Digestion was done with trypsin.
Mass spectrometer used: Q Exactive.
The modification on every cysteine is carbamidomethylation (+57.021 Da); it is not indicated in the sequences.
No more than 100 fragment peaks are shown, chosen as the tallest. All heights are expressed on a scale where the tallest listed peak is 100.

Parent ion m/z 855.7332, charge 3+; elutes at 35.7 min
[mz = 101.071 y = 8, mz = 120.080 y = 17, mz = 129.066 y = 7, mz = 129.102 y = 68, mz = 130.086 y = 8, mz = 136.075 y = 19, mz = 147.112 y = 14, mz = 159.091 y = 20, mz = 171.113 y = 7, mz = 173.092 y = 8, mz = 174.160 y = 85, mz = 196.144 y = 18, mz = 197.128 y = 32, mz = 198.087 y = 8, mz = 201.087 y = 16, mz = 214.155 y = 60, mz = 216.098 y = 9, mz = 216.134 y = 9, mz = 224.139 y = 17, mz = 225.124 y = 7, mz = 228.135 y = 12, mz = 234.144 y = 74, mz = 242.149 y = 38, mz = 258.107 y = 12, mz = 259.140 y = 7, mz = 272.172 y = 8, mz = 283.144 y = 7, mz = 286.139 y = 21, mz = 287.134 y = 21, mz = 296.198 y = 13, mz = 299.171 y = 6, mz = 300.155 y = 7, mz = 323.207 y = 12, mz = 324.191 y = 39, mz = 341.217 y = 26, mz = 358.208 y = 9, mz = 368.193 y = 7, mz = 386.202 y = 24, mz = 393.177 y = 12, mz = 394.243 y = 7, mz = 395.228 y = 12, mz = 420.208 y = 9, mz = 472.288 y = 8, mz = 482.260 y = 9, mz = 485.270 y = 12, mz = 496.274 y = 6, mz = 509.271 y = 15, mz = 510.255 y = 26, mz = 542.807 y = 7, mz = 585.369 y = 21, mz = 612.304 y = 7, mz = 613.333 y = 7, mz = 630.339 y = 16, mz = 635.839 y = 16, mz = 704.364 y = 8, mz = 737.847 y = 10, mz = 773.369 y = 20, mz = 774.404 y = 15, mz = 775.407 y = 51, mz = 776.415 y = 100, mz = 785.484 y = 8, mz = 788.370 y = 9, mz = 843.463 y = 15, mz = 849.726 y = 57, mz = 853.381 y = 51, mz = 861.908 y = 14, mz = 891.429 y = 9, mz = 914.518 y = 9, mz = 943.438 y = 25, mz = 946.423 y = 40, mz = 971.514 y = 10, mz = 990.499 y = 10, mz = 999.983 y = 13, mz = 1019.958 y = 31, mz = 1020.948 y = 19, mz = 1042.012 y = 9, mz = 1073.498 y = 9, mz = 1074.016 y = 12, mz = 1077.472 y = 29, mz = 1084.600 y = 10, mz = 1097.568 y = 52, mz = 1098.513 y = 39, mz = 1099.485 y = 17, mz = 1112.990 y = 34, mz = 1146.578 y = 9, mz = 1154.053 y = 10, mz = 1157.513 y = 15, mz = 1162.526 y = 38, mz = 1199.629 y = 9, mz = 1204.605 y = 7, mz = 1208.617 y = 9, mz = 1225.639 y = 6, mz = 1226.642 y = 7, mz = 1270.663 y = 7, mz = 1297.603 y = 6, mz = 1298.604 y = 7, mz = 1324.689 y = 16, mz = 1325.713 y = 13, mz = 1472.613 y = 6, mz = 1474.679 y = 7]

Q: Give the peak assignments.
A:
147.11  y1
234.14  y2
420.21  y4
630.34  y6
843.46  y8
971.51  y9
1084.60  y10
542.81  y10++
1199.63  y11
1474.68  y13
737.85  y13++
773.37  y14++
853.38  y15++
946.42  y16++
1019.96  y17++
1077.47  y18++
1112.99  y19++
1162.53  y20++
242.15  b2
341.22  b3
1073.50  b18++
129.10  y1-H2O
130.09  y1-NH3
216.13  y2-H2O
224.14  b2-H2O
225.12  b2-NH3
323.21  b3-H2O
324.19  b3-NH3
394.24  b4-H2O
395.23  b4-NH3
509.27  b5-H2O
510.26  b5-NH3
1157.51  b20-H2O++
101.07  a1
214.16  a2
849.73  p-H2O+++
171.11  int. VA
286.14  int. VAD
299.17  int. IQG
300.16  int. IAD
120.08  imm(F)
159.09  imm(W)

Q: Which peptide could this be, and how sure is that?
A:
- QLVADFWCACDDIQGRPIADSK, 0.99